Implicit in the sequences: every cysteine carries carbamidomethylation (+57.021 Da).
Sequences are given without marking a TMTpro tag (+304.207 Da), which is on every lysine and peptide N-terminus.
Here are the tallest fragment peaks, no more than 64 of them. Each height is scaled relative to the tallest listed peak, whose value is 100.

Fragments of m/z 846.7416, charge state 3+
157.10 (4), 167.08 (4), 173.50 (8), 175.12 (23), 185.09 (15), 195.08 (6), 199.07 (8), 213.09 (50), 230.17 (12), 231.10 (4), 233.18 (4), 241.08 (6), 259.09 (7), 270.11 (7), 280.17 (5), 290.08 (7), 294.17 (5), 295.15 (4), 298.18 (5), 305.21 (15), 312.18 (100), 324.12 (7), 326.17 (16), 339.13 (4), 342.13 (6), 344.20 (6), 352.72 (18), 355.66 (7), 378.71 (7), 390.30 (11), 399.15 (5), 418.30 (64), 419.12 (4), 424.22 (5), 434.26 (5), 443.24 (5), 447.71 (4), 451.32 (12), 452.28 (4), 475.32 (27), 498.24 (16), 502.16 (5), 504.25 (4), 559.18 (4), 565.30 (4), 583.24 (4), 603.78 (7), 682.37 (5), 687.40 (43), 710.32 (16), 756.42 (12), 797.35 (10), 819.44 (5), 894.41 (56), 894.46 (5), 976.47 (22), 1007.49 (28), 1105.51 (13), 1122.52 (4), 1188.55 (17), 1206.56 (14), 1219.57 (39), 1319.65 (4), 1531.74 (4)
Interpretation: IGPDCEETLPDLPSPDADHR
Conf.: near certain
Could also be: none found
PTMs: only the fixed ones; Monoisotopic mass: 2537.2029 Da; Precursor mass error: +0.0 ppm; Protein: Centromere/kinetochore protein zw10 homolog (Zw10, Q4V8C2); Precursor neutral mass: 2537.203 Da
Assigned peaks: 157.10 is internal-PS-CO, 167.08 is internal-PS-H2O, 175.12 is y(1), 185.09 is internal-PS, 213.09 is internal-PD, 231.10 is internal-ET, 241.08 is internal-EE-H2O, 259.09 is internal-EE, 270.11 is internal-GPD, 280.17 is internal-LPS-H2O, 290.08 is internal-CE, 294.17 is y(2)-H2O, 295.15 is y(2)-NH3, 298.18 is internal-LPS, 305.21 is tag ion, 312.18 is y(2), 326.17 is internal-LPD, 355.66 is y(6)++, 390.30 is a(1), 399.15 is internal-PDAD, 418.30 is b(1), 419.12 is internal-CEE, 447.71 is y(8)++, 475.32 is b(2), 498.24 is y(4), 502.16 is internal-PDCE, 504.25 is y(9)++, 583.24 is internal-PSPDAD, 687.40 is b(4), 710.32 is y(6), 797.35 is y(7), 894.41 is y(8), 976.47 is b(6), 1007.49 is y(9), 1105.51 is b(7), 1122.52 is y(10), 1188.55 is b(8)-H2O, 1206.56 is b(8), 1219.57 is y(11), 1319.65 is b(9)

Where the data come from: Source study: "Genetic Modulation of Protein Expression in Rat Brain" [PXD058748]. The sample was sourced from Rattus norvegicus. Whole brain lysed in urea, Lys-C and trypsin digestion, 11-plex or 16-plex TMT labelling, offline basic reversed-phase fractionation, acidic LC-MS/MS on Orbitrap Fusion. Sample conditions: material: whole brain. Peptides were produced with trypsin as the protease. Tandem mass spectra were obtained on Orbitrap Fusion by means of HCD fragmentation.